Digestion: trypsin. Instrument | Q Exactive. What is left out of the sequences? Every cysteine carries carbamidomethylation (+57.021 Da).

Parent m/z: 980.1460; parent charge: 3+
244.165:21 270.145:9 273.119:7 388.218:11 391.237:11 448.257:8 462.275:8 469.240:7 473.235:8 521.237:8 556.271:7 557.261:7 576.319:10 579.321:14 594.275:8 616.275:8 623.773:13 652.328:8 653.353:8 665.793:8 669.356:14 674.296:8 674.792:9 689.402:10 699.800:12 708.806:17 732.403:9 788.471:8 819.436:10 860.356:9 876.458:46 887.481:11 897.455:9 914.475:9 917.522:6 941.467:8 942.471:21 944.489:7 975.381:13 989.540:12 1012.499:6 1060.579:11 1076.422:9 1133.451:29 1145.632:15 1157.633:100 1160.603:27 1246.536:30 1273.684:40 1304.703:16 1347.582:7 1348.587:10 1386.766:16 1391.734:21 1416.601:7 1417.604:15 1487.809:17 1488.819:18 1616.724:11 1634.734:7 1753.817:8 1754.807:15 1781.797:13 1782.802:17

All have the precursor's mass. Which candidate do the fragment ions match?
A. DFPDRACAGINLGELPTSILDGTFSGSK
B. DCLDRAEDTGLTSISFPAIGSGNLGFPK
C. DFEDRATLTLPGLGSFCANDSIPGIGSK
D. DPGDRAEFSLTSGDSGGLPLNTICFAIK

Best fit: B
Count the b and y ions that match: 0 for A, 22 for B, 0 for C and 0 for D.

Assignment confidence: high
Fragment matches:
244.17,y2
391.24,y3
448.26,y4
579.32,y12++
623.77,b11++
674.30,b12++
674.79,b12++ M+1
708.81,b13-H2O++
732.40,y7
819.44,y8
860.36,b7
876.46,y9
975.38,b8
989.54,y10
1060.58,y11
1076.42,b9
1133.45,b10
1157.63,y12
1246.54,b11
1304.70,y13
1347.58,b12
1348.59,b12 M+1
1391.73,y14
1416.60,b13-H2O
1616.72,b15-H2O
1634.73,b15
1753.82,a16
1754.81,a16 M+1
1781.80,b16
1782.80,b16 M+1